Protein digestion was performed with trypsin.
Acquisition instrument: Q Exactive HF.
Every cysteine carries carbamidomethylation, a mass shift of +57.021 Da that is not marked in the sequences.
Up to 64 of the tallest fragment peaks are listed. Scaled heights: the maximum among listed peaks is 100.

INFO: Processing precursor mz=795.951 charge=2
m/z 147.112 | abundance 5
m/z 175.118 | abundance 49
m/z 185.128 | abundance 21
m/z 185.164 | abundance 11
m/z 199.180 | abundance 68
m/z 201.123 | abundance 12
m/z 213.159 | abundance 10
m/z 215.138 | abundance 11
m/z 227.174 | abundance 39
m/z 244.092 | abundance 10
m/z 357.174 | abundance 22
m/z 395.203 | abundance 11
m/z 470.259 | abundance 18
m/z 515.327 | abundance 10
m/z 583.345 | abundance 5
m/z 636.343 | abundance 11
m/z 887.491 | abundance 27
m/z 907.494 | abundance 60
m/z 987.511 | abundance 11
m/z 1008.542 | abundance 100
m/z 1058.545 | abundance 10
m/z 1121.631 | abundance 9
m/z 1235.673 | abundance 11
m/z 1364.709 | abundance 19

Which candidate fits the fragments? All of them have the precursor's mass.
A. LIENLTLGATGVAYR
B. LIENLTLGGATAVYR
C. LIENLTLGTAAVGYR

The answer is C. The matched b and y ions number 9 for A, 9 for B and 11 for C.

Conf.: 99%
Marked peaks:
y1 175.118
a2 199.180
internal-LT 215.138
b2 227.174
internal-EN 244.092
internal-IEN 357.174
y3 395.203
b4 470.259
b5 583.345
y6 636.343
y9 907.494
y10 1008.542
y11 1121.631
y12 1235.673
y13 1364.709